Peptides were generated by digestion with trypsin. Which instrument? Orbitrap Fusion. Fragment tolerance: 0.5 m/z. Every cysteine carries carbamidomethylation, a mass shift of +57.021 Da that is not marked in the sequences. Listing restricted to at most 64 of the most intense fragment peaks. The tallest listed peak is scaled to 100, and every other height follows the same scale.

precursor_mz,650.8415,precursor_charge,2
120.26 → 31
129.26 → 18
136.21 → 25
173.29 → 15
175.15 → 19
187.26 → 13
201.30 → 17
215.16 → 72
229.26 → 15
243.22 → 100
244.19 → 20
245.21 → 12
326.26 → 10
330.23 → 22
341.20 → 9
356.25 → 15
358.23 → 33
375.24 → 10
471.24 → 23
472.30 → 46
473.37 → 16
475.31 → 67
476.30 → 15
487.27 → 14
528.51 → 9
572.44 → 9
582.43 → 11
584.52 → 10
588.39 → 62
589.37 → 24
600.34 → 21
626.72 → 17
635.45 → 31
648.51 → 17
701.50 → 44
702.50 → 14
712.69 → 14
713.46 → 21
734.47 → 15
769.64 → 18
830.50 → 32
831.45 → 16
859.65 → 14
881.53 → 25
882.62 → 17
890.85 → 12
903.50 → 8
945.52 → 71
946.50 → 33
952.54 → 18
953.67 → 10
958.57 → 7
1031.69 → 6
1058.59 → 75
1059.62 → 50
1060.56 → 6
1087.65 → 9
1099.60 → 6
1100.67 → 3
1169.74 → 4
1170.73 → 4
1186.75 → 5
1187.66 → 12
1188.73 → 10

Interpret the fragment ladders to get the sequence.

For precursor m/z 650.8415 and charge 2+: neutral mass 1299.668 Da.

The y ladder begins at 19.018 (water plus a proton) and is read from the C-terminus:
y1 175.15: +156.13 = R
y 475.31: +300.16 = a mass that would fit H + Y, or N + W
y 588.39: +113.08 = L/I
y 701.50: +113.11 = L/I
y 830.50: +129.00 = E
y 945.52: +115.02 = D
y 1058.59: +113.07 = L/I
y 1187.66: +129.07 = E
From the last y ion to the intact peptide (MH+): 113.02 = L/I

Starting from a proton (1.007), the b series reads from the N-terminus:
b2 243.22: +242.21 = a mass that would fit E + L/I, or K/Q + N
b3 356.25: +113.03 = L/I
b4 471.24: +114.99 = D
b5 600.34: +129.10 = E
b6 713.46: +113.12 = L/I

Combined: LELDELL<gap 300.16>R. These steps give only the mass of each gap. Read L as L or I.

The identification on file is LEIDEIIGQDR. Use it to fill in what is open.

Gap 300.16 -> GQD (300.107)
Peptide mass: 1299.667 Da (calculated).

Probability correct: 99%
Identified fragments: 175.15 y1+, 215.16 a2+, 243.22 b2+, 356.25 b3+, 471.24 b4+, 475.31 y4+, 476.30 y4+ isotope, 582.43 b5-H2O+, 588.39 y5+, 589.37 y5+ isotope, 600.34 b5+, 701.50 y6+, 702.50 y6+ isotope, 713.46 b6+, 830.50 y7+, 831.45 y7+ isotope, 945.52 y8+, 946.50 y8+ isotope, 1058.59 y9+, 1059.62 y9+ isotope, 1169.74 y10-H2O+, 1170.73 y10-NH3+, 1187.66 y10+, 1188.73 y10+ isotope